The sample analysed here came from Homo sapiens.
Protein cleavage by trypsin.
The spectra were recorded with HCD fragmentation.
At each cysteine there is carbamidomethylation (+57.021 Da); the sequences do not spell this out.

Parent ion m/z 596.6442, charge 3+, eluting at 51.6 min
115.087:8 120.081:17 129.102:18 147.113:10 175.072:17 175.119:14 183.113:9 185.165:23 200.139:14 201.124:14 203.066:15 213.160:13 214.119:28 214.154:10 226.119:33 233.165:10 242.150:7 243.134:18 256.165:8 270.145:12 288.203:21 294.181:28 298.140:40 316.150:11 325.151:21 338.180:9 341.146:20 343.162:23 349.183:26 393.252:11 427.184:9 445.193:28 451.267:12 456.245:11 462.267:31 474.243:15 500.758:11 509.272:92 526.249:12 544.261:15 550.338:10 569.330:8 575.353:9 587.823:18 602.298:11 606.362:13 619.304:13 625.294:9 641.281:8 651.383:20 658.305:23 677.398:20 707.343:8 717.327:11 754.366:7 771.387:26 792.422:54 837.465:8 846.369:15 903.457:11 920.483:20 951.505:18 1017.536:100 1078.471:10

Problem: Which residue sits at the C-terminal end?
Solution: Residue: lysine (K).

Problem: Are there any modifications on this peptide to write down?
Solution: No modification to report.

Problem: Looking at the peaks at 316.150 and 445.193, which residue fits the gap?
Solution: The distance between the peaks is 129.043, which fits the residue mass of glutamate (E), 129.043.

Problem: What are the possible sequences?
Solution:
1) DSLEVNIPQDANVVFK (confidence 0.99)

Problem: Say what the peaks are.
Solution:
* 1017.536 = y9
* 509.272 = y9++
* 792.422 = y7
* 298.140 = b3-H2O
* 226.119 = internal PQ
* 445.193 = b4
* 294.181 = y2
* 214.119 = internal VN
* 771.387 = b7
* 343.162 = internal EVN
* 658.305 = b6
* 325.151 = internal EVN-H2O
* 341.146 = internal PQD
* 677.398 = y6
* 920.483 = y8
* 243.134 = internal LE
* 129.102 = y1-H2O
* 120.081 = imm. F
* 175.072 = a2
* 544.261 = b5
* 203.066 = b2
* 201.124 = internal SL
* 606.362 = y5
* 526.249 = b5-H2O
* 903.457 = y8-NH3
* 393.252 = y3
* 500.758 = y9-NH3++
* 316.150 = b3
* 456.245 = internal LEVN
* 147.113 = y1
* 427.184 = b4-H2O
* 625.294 = internal PQDANV
* 183.113 = internal SL-H2O
* 641.281 = b6-NH3
* 754.366 = b7-NH3

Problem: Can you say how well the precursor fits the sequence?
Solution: +0.4 ppm, based on a calculated m/z of 596.6440.

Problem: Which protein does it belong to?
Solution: Thioredoxin domain-containing protein 16 (TXNDC16, Q9P2K2), residues 309 to 324.

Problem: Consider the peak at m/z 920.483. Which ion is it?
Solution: The peak at m/z 920.483 is assigned to y8, which represents the last 8 residues (QDANVVFK), charge 1+.

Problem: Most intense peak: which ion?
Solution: The peak at m/z 1017.536 belongs to y9, i.e. the last 9 residues (PQDANVVFK), charge 1+.